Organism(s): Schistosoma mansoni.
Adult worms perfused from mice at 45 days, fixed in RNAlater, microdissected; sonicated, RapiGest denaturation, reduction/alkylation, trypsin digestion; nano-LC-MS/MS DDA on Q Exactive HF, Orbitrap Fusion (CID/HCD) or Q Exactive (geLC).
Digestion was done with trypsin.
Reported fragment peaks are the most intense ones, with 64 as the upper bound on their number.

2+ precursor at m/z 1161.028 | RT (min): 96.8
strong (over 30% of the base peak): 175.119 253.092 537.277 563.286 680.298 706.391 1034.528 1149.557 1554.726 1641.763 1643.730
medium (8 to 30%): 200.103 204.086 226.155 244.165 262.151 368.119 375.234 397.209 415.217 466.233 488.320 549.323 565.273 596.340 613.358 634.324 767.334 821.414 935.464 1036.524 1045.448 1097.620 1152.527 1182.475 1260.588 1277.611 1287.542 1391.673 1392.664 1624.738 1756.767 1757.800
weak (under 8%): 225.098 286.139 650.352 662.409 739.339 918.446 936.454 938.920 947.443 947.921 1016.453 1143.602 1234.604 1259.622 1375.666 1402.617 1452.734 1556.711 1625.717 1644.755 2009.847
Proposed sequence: AGALDHDSYNQDVNDSMLISR, 99%
Intensity explained: 59%; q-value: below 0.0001; Neutral mass: 2320.041 Da; Order not shown by the fragments: A1-A3, L4-H6, S16-M17
Peaks accounted for:
175.119  y1
262.151  y2
375.234  y3
488.320  y4
706.391  y6
821.414  y7
935.464  y8
1034.528  y9
1149.557  y10
1277.611  y11
1391.673  y12
1554.726  y13
1641.763  y14
1756.767  y15
200.103  b3
565.273  b6
680.298  b7
767.334  b8
918.446  y8-NH3
1259.622  y11-H2O
1260.588  y11-NH3
1624.738  y14-NH3
938.920  y16-NH3²⁺
537.277  a6
739.339  a8
1152.527  prec-NH3²⁺
225.098  int. DH-CO
253.092  int. DH
368.119  int. DHD